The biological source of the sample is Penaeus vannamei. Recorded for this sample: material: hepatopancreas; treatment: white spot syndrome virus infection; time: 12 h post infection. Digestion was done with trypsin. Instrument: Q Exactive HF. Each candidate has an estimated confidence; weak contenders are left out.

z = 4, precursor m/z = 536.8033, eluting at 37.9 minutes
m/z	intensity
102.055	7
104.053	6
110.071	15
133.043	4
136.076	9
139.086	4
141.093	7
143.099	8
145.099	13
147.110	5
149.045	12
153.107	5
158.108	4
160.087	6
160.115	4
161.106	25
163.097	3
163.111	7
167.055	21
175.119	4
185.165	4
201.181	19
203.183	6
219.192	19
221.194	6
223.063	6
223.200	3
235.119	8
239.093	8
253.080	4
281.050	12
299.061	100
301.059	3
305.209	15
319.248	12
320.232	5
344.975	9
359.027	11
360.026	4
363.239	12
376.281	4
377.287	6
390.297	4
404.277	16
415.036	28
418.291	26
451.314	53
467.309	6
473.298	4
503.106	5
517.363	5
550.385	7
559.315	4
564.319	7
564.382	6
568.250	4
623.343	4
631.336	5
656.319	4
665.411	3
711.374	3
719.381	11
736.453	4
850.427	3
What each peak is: y1 451.314 | b1 418.291 | cleaved tag 305.209 | immonium H 110.071 | y2 550.385 | immonium E 102.055 | b2 517.363 | b8++ 631.336 | a1 390.297 | y4 736.453 | y7++ 559.315 | y3 665.411
Best hit: (itraq8)-IVLEDH(ox)PHFADVK(itraq8) (prob. 0.40); alternatively (itraq8)-IVLEDHP(ox)HFADVK(itraq8) (prob. 0.25); alternatively (itraq8)-IVLEDHPH(ox)FADVK(itraq8) (prob. 0.05)
The doubt is over which residue is modified.